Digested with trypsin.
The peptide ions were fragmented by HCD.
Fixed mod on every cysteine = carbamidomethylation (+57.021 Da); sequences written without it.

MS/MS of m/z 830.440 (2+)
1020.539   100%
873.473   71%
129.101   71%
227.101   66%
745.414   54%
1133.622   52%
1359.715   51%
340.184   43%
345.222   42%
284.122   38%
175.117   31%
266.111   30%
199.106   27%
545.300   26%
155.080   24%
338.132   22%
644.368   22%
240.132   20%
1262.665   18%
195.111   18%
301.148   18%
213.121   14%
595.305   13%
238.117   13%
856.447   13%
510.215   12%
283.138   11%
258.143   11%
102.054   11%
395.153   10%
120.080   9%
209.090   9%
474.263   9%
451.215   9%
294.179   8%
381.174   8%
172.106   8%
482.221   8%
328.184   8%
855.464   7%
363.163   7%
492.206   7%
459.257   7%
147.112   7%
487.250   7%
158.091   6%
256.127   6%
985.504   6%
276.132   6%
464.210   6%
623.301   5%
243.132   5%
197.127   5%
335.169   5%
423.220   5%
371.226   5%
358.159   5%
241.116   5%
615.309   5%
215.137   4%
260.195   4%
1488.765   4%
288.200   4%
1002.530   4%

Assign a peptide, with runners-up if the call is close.
[+43.0058]-KEPELFQTVAEGLR
Certainty: secure

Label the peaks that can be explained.
102.054 Imm-E
120.080 Imm-F
158.091 y1-NH3
172.106 b1
175.117 y1
199.106 internal-EP-CO
209.090 internal-EP-H2O
215.137 internal-EL-CO
227.101 internal-EP
243.132 internal-EL
276.132 internal-FQ
283.138 b2-H2O
284.122 b2-NH3
288.200 y2
301.148 b2
340.184 internal-PEL
345.222 y3
381.174 b3-NH3
474.263 y4
487.250 internal-PELF
510.215 b4-NH3
545.300 y5
615.309 internal-PELFQ
623.301 b5-NH3
644.368 y6
745.414 y7
855.464 y8-H2O
856.447 y8-NH3
873.473 y8
1002.530 y9-H2O
1020.539 y9
1133.622 y10
1262.665 y11
1359.715 y12
1488.765 y13

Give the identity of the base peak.
m/z 1020.539 is y9: the last 9 residues (FQTVAEGLR), charge 1+.

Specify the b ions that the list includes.
b1 and b2.

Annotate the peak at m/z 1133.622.
The annotation at m/z 1133.622 is y10, which stands for the last 10 residues (LFQTVAEGLR), charge 1+.

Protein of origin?
EH domain-containing protein 1 (EHD1, Q9H4M9), residues 13 to 26.